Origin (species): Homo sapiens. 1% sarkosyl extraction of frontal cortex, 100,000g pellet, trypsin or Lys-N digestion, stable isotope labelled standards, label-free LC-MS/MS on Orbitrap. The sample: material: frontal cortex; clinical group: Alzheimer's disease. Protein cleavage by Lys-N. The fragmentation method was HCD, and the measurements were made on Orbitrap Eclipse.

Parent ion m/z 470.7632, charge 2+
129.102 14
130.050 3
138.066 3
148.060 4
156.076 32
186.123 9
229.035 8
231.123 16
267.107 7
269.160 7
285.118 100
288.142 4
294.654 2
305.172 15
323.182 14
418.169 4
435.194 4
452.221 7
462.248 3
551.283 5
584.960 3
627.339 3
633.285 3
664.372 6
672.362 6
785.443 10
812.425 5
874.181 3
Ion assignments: {"y1-H2O": 138.066, "y1": 156.076, "b2": 186.123, "y2": 269.160, "y6-H2O(2+)": 305.172, "precursor-NH3(2+)": 462.248, "y6": 627.339, "b7": 672.362, "b8": 785.443, "y8": 812.425}
Candidate: KGQSSLALH
P(correct): 99%
Modified residues: none
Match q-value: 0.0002
Protein's organism: Homo sapiens